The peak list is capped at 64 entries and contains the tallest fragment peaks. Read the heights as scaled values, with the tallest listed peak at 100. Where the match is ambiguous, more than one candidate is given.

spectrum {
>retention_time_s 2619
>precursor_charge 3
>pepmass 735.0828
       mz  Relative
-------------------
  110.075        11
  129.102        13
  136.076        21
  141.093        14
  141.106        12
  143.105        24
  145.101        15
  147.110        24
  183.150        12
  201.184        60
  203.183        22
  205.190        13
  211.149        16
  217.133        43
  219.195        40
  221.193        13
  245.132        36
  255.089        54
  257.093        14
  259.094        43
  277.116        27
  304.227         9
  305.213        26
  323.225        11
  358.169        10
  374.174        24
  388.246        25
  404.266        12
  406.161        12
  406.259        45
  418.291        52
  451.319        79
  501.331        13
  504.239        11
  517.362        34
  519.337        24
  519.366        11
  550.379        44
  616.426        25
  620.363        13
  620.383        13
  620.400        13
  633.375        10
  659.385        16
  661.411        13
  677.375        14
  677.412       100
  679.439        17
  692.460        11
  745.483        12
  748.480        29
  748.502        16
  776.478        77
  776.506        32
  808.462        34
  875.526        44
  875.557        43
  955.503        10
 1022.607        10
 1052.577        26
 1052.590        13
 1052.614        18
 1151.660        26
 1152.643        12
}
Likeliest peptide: [+304.2054]-TITGVVFEPFEEVK[+304.2054]
Confidence: 0.50
Alternatives: [+304.2054]-TLTGVVFEPFEEVK[+304.2054] (confidence 0.50)
Mass alone cannot separate the I and L versions.
Observed mass: 2202.227 Da
Matched peaks for the first candidate: intact tag at 305.213, internal FEE at 406.161, b1 at 406.259, y1 at 451.319, b2-H2O at 501.331, b2 at 519.337, y2 at 550.379, b3 at 620.400, y3-H2O at 661.411, b4 at 677.412, y3 at 679.439, a5 at 748.480, b5 at 776.478, y4 at 808.462, b6 at 875.557, b7 at 1022.607, y6 at 1052.590, b8 at 1151.660

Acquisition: This sample is of Arachis hypogaea origin. Experimental condition: run type: fraction series; material: shell; extract: high-pH reversed-phase peptide fraction; itraq channels: mixed treatment conditions. Digestion protease: trypsin. Instrument | TripleTOF 5600.